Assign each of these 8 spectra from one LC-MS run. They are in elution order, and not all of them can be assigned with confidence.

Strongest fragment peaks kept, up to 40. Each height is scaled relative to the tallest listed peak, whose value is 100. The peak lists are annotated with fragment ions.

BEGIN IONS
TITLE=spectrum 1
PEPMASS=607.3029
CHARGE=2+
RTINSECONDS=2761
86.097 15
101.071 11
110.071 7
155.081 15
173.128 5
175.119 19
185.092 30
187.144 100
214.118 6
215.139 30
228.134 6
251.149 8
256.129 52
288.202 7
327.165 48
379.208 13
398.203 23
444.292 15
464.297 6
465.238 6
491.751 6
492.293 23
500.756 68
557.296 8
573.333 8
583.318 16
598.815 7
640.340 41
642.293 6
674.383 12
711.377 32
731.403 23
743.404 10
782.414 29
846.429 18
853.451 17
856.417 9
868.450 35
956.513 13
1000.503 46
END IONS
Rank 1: no peptide assigned

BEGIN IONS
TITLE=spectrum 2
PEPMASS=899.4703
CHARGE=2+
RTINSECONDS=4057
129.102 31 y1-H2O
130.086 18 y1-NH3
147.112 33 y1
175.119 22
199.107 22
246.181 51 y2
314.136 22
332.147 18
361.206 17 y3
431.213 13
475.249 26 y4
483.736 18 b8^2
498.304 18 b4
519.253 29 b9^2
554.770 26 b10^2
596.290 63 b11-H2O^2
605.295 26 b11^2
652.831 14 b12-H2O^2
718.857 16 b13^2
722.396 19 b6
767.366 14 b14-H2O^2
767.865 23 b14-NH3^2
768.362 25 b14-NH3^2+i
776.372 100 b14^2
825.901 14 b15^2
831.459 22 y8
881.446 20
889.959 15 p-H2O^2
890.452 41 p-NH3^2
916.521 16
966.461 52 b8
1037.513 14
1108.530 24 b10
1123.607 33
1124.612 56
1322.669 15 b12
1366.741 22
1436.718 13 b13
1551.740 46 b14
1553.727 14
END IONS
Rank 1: RDLLSHEDAATLNDVK as its M+1 isotope, probability 90%

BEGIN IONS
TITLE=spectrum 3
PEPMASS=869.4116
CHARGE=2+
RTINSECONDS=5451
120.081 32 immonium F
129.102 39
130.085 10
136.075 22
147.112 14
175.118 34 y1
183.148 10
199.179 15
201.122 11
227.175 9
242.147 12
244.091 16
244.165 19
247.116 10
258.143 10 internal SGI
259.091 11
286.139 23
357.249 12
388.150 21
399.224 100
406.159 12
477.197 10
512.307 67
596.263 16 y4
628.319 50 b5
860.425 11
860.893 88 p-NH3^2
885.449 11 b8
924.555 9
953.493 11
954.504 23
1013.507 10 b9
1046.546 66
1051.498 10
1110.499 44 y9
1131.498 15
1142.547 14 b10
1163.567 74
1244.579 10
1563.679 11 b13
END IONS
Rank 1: RLWGDSGIQEC(+57.02)FNR, probability 80%

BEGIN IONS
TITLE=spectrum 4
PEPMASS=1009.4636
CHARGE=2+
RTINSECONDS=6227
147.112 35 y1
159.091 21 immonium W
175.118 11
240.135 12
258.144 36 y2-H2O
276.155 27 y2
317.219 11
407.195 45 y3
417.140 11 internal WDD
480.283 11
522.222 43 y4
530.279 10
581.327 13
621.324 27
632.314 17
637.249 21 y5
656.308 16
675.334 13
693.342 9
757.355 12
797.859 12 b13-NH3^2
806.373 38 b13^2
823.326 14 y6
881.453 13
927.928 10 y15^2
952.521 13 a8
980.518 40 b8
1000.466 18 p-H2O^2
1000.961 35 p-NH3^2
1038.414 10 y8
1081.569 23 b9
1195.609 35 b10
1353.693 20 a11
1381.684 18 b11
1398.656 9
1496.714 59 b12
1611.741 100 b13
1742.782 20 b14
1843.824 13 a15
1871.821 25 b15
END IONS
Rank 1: YPIEH(+57.02)GIITNWDDMEK, probability 60%; or YPIE(+57.02)HGIITNWDDMEK, probability 5%; or (+57.02)-YPIEHGIITNWDDMEK, probability 5%
Same sequence; the site is what is uncertain.

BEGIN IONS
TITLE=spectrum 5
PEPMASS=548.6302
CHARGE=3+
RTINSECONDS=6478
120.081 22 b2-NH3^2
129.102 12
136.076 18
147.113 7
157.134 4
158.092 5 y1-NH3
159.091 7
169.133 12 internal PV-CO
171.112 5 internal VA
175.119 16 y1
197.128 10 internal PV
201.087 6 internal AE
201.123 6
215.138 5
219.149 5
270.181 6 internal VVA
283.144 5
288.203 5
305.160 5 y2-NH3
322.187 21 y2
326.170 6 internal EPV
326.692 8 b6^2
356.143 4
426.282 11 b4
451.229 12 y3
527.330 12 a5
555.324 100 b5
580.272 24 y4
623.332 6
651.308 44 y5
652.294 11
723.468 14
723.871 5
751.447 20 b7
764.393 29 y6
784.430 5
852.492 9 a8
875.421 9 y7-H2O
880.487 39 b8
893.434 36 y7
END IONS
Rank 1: RVVAEPVELAQ(+0.98)EFR, probability 99%

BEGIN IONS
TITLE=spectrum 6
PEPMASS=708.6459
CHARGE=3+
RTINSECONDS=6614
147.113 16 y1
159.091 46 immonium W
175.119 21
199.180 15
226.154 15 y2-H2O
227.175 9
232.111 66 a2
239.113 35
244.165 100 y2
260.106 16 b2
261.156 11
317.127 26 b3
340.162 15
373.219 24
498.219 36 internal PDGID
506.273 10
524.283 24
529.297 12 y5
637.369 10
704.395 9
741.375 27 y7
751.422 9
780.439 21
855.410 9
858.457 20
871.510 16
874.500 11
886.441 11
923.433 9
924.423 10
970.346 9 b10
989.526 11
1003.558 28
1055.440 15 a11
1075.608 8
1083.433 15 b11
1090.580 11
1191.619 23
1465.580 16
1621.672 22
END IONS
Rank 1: C(+57.02)VGVGESDGSIWNPDGIDPK + a sodium ion in place of a proton (+21.982 Da) (site open), probability 40%

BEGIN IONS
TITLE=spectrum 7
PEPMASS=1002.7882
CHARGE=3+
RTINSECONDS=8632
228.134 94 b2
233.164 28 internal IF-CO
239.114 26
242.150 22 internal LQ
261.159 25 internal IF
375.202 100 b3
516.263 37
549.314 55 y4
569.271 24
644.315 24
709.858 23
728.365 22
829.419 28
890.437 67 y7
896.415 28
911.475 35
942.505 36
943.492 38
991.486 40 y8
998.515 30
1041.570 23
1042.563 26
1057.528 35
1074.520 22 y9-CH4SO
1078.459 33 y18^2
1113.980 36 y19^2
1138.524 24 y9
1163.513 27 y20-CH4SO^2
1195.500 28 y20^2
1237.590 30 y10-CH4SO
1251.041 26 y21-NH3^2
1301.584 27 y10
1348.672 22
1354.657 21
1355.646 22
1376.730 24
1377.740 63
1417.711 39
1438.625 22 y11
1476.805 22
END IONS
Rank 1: NIFLQYASTEVDGEHYM(+15.99)TPEDFVQR as its M+1 isotope, probability 55%; or NIFLQ(+0.98)YASTEVDGEHYM(+15.99)TPEDFVQR, probability 35%
Deamidation and a 13C precursor both add about 1 Da.

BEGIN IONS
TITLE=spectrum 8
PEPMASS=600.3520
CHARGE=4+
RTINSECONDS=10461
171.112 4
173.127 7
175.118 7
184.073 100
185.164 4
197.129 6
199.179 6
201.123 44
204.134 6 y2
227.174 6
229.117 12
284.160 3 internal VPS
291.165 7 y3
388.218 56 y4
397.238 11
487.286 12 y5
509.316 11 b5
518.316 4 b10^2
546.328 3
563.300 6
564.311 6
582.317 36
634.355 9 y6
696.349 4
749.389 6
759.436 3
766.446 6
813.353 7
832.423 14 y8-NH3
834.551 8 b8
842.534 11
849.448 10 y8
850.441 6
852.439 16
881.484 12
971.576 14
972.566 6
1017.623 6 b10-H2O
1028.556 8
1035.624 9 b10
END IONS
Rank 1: APALRILVNSITSLVNTFVPSGK as its M+1 isotope, probability 90%

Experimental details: Sample: Mus musculus. Recorded for this sample: genotype: wild type. Peptides were produced with trypsin as the protease. The peptide ions were fragmented by HCD; the mass spectrometer was Q Exactive Plus.